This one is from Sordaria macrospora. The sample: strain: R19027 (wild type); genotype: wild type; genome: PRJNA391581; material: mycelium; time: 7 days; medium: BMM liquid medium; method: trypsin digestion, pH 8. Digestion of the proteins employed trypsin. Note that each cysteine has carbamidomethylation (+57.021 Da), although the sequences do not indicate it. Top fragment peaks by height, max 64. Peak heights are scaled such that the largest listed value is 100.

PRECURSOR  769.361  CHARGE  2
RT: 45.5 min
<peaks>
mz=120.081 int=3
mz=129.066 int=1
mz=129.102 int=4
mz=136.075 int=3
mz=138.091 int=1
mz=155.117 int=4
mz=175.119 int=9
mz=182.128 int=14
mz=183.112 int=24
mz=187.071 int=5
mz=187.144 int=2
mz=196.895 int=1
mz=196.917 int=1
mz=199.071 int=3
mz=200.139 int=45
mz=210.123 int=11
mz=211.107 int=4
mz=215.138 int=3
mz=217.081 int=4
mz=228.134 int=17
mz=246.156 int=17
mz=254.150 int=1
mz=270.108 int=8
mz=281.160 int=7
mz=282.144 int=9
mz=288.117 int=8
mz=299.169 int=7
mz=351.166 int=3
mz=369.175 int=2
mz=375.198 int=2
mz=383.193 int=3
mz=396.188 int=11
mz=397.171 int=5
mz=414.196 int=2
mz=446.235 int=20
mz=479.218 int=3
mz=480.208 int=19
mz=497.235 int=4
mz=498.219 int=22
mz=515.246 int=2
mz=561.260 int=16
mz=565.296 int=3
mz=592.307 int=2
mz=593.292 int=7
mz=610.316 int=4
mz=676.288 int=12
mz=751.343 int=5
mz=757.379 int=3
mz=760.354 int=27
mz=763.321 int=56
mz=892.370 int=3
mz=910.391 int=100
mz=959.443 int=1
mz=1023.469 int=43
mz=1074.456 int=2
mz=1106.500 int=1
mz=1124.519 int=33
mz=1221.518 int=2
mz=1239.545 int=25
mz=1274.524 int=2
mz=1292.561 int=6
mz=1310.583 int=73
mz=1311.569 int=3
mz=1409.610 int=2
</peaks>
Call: QVADTLFSDDAEAR - 99%
PTMs: none
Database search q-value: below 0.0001
Protein: Cupin type-1 domain-containing protein (SMACR_01555, A0A8S9A0E5)
Species: Sordaria macrospora
Residues whose order the peaks leave open: Q1-V2
Peaks accounted for:
- 120.081: imm. F
- 175.119: y1
- 187.071: int(AD)
- 187.144: int(TL-CO)
- 199.071: int(DT-H2O)
- 200.139: a2
- 210.123: b2-H2O
- 211.107: b2-NH3
- 215.138: int(TL)
- 217.081: int(DT)
- 228.134: b2
- 246.156: y2
- 270.108: int(ADT-H2O)
- 281.160: b3-H2O
- 282.144: b3-NH3
- 288.117: int(ADT)
- 299.169: b3
- 375.198: y3
- 396.188: b4-H2O
- 397.171: b4-NH3
- 414.196: b4
- 446.235: y4
- 497.235: b5-H2O
- 498.219: b5-NH3
- 515.246: b5
- 561.260: y5
- 610.316: b6-H2O
- 676.288: y6
- 757.379: b7-H2O
- 760.354: precursor-H2O 2+
- 763.321: y7
- 892.370: y8-H2O
- 910.391: y8
- 959.443: b9-H2O
- 1023.469: y9
- 1106.500: y10-H2O
- 1124.519: y10
- 1239.545: y11
- 1292.561: b12
- 1310.583: y12